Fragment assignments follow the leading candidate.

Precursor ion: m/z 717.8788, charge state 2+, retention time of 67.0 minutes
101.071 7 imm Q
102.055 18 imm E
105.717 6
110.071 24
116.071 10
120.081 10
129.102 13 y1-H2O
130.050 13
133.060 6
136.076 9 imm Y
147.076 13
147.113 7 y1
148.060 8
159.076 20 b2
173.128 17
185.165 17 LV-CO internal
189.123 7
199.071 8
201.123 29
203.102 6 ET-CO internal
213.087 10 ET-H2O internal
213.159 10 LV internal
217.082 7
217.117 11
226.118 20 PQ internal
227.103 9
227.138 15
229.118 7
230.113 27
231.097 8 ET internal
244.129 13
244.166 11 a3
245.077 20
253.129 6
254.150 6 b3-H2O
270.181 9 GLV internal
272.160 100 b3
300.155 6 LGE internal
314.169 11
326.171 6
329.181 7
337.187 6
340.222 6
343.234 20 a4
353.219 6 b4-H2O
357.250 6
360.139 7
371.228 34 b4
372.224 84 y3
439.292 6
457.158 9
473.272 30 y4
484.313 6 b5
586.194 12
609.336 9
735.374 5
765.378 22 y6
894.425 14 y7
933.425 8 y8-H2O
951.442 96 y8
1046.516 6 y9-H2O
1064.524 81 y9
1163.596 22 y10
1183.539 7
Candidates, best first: {"TGLVLGEYETPQK": 0.99}
Elemental formula: C64H103N15O22
Calculated monoisotopic mass: 1433.7402 Da
Share of listed intensity explained: 66%
Bond coverage: 9 of 12
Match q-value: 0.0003
Observed mass: 1433.743 Da
Stretches of unproven order: T1-G2, Y8-E9, P11-Q12

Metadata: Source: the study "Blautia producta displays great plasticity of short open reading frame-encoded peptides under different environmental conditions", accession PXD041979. Origin (species): Blautia producta ATCC 27340 = DSM 2950. The sample: strain: DSM 2950; genome: CP039126; material: cells; time: exponential phase; medium: YCFA; extract: low-molecular-weight fraction, basic depletion (ACN/TEAB). Protein cleavage by trypsin. Fragmentation method: HCD.